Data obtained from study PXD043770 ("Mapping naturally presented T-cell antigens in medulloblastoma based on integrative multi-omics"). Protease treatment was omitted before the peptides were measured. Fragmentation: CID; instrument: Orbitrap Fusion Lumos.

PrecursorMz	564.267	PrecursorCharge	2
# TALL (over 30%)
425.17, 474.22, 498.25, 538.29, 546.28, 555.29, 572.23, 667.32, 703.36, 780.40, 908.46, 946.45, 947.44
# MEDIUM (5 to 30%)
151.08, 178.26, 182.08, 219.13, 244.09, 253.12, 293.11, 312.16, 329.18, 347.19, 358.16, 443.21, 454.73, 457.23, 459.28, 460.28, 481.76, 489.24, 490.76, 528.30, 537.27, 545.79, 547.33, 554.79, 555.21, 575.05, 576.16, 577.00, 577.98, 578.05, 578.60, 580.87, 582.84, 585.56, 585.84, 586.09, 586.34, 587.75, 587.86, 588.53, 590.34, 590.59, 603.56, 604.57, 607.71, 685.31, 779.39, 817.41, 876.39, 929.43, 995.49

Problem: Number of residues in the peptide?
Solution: It contains 9 residues.

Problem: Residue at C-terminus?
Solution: Y = tyrosine.

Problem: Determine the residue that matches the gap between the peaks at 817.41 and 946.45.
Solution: A difference of 129.04 is observed; it matches glutamate (E), residue mass 129.04.

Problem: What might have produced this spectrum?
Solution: {"VVDEIFNEY": "99%"}

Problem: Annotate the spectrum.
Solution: 182.08: y1, 425.17: y3, 572.23: y4, 685.31: y5, 443.21: b4, 703.36: b6, 817.41: b7, 946.45: b8, 293.11: y2-H2O, 555.21: y4-NH3, 538.29: b5-H2O, 929.43: b8-NH3, 358.16: internal DEI, 457.23: internal VDEI

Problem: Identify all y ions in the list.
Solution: y1, y3, y4 and y5.

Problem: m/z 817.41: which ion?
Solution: The ion b7 gives the peak at m/z 817.41; it corresponds to the first 7 residues (VVDEIFN), charge 1+.

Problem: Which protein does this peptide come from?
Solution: RNA-splicing ligase RtcB homolog (RTCB, Q9Y3I0), residues 233 to 241.

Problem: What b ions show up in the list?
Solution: b4, b6, b7 and b8.